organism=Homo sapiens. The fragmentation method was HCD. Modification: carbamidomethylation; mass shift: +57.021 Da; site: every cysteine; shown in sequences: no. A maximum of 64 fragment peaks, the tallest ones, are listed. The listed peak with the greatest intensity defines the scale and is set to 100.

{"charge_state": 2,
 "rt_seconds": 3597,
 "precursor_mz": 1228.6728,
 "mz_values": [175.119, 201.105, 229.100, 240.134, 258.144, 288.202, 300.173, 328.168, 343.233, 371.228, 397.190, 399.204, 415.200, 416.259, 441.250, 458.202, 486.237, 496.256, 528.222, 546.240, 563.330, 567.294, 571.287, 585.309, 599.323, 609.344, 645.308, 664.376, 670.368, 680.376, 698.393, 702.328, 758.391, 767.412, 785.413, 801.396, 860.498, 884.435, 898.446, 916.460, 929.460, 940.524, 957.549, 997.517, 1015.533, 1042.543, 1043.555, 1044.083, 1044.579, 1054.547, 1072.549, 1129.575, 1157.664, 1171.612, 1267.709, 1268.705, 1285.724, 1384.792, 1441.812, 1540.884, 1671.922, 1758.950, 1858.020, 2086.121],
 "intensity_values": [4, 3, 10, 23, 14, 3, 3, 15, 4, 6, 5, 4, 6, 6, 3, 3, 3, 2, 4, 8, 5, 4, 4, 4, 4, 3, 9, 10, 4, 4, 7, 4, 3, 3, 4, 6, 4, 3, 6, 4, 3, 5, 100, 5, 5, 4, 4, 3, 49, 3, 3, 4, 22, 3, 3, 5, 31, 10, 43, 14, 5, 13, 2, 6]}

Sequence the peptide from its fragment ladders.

The precursor appears at m/z 1228.6728 with charge 2+; its neutral mass is 2455.331 Da.

With water plus a proton (19.018) as the starting point, the y ladder from the C-terminus reads:
y1 175.119: +156.101 = R
y2 288.202: +113.083 = L/I
y3 416.259: +128.057 = Q
y4 563.330: +147.071 = F
y5 664.376: +101.046 = T
y7 860.498: +196.122 = possibly P + V (order not shown)
y8 957.549: +97.051 = P
y9 1044.579: +87.030 = S
y10 1157.664: +113.085 = L/I
y11 1285.724: +128.060 = Q
y12 1384.792: +99.068 = V
y13 1441.812: +57.020 = G
y14 1540.884: +99.072 = V
y15 1671.922: +131.038 = M
y16 1758.950: +87.028 = S
y17 1858.020: +99.070 = V
y19 2086.121: +228.101 = possibly D + L/I, or E + V, or M + P, or N + N (order not shown)
MH+ - last y ion: 370.22 = an open gap

Reading from the N-terminal end, the b series starts at a proton (1.007):
b? 258.144: +257.137 = possibly E + K, or R + T (order not shown)
b? 371.228: +113.084 = L/I
b? 599.323: +228.095 = possibly D + L/I, or E + V, or M + P, or N + N (order not shown)
b? 698.393: +99.070 = V
b? 785.413: +87.020 = S
b? 916.460: +131.047 = M
b? 1015.533: +99.073 = V
b? 1072.549: +57.016 = G
b? 1171.612: +99.063 = V

Reading, N- to C-terminus: [257.137]L[228.095]VSMVGVQLSP[196.122]TFQLR (unresolved stretches are given as masses). Leu and Ile weigh the same, so both are written L.

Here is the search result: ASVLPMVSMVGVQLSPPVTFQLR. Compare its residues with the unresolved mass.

- ASV: calculated 257.138, observed 257.137
- PM: calculated 228.093, observed 228.095
- PV: calculated 196.121, observed 196.122
Calculated mass 2455.333 Da; observed 2455.331 Da.

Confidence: 99%
Fragment ions: y8 957.549 | y9 1044.579 | y13 1441.812 | y11 1285.724 | b3-H2O 240.134 | y10 1157.664 | PMV internal 328.168 | b3 258.144 | y14 1540.884 | y16 1758.950 | y5 664.376 | y12 1384.792 | PM internal 229.100 | PMVSMV internal 645.308 | PMVSM internal 546.240 | b7 698.393 | y19 2086.121 | b4 371.228 | b9-H2O 898.446 | y3 416.259 | PMVS internal 415.200 | y4 563.330 | b10 1015.533 | y15 1671.922 | y11-NH3 1268.705 | b10-H2O 997.517 | y8-NH3 940.524 | y1 175.119 | b9 916.460 | b7-H2O 680.376 | y7 860.498 | b6 599.323 | y19²⁺ 1043.555 | b8 785.413 | a4 343.233 | b11 1072.549 | b11-H2O 1054.547 | b8-H2O 767.412 | VLPM internal 441.250 | y2 288.202 | PM-CO internal 201.105 | y11-H2O 1267.709 | b12 1171.612 | y17 1858.020